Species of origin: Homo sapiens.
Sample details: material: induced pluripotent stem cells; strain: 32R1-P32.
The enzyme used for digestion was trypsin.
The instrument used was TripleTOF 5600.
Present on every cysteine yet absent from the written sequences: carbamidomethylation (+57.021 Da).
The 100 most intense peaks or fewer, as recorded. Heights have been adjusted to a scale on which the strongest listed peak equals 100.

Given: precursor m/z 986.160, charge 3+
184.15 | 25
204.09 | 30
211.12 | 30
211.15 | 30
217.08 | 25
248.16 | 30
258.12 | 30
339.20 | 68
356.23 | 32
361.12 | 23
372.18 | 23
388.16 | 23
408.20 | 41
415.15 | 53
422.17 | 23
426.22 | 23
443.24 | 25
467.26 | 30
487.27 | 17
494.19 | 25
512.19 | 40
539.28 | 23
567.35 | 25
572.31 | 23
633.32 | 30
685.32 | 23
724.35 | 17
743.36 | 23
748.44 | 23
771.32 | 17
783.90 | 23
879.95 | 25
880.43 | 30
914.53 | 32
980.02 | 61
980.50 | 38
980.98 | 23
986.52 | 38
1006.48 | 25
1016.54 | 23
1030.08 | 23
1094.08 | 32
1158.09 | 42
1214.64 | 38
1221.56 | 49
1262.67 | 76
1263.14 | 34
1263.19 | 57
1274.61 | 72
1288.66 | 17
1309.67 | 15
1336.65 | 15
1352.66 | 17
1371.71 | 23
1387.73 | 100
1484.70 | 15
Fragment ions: 248.16 -> y2 +TK, 633.32 -> y5 +EQQ, 1016.54 -> y8 +QRV, 1387.73 -> y11 +LEE, 879.95 -> y14++ +EEI, 980.02 -> y16++ +SI, 1262.67 -> y21++, 217.08 -> b2 +ES, 415.15 -> b4-H2O, 512.19 -> b5-H2O, 980.50 -> prec-NH3+++, 467.26 -> internal-PLQQ
Call: ESDTPLQQVSIEEILEEQRVEQQTK, probability 0.90
PTMs: none
Chemical formula: C124H206N34O49
Cleavages seen: 8 of 24
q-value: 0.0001
Protein match: U6 snRNA-associated Sm-like protein LSm1 (LSM1, O15116)
Residues: 82-106
Taxon: Homo sapiens
Precursor neutral mass: 2955.458 Da
Residues the ladder does not order: E1-S2, D3-T4, P5-V9, S10-I11, E12-I14, L15-E17, Q18-V20, E21-Q23, T24-K25